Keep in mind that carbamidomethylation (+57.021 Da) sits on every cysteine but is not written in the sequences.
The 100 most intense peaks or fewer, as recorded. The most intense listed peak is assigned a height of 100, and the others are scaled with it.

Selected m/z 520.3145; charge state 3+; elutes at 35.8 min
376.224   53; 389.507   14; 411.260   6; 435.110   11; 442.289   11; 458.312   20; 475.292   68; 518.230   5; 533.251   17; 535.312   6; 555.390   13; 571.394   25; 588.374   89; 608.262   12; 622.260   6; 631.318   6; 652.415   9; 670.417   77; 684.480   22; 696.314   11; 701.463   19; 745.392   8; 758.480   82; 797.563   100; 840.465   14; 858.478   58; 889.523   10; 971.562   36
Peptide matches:
- KVITLDMGLLVAGTK (prob. 99%)
Modified residues: none
Chemical formula: C70H127N17O20S
Theoretical neutral mass: 1557.9164 Da
Protein: Chaperone protein ClpC1, chloroplastic (CLPC1, Q9FI56)
Residues: 332-346
Taxon: Arabidopsis thaliana
Measured neutral mass: 1557.922 Da
Fragment ions:
y(4) 376.22
y(5) 475.29
y(6) 588.37
y(7) 701.46
y(8) 758.48
y(9) 889.52
b(5) 555.39
b(6) 670.42
b(8) 858.48
b(9) 971.56
b(6)-H2O 652.42
b(8)-H2O 840.47

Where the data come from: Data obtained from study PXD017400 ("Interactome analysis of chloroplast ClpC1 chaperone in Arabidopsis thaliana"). The specimen is from Arabidopsis thaliana. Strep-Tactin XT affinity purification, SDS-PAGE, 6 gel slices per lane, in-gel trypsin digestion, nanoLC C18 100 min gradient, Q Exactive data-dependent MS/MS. Conditions of this sample: material: rosette leaf, StrepTactin affinity eluate. Protease used: trypsin. Acquired on Q Exactive.